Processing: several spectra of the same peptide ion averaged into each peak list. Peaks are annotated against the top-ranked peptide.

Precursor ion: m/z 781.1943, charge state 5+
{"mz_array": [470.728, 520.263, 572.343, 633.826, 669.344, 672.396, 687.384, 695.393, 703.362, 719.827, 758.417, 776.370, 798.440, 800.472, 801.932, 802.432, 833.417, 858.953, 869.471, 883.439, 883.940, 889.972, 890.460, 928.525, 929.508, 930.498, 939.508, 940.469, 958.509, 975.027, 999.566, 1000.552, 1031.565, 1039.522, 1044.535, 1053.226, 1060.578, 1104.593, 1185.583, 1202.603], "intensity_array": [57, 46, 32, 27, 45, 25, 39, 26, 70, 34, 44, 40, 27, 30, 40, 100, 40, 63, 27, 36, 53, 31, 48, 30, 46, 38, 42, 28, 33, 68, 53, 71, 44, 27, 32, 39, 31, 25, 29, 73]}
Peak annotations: {"703.362": "y7", "802.432": "y8", "930.498": "y9", "470.728": "b8^2", "1039.522": "b9", "520.263": "b9^2", "633.826": "b11^2", "669.344": "b12^2", "889.972": "b16^2", "939.508": "b17^2", "975.027": "b18^2", "1031.565": "b19^2", "1185.583": "y12-18", "890.460": "b16^2 13C"}
Call: SRTHLTEDVINAAEKLVAIGC(+57.02)FC(+57.02)IGTN(+0.98)QVDLDAAAK
Assignment confidence: fairly high, 90%
Other possibilities: none
Formula: C166H273N47O57S2; Share of listed intensity explained: 40%; From protein: D-3-phosphoglycerate dehydrogenase (serA, P0A9T0); Location: 61-96; Species: Escherichia coli

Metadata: Organism: Escherichia coli. Ions fragmented via HCD.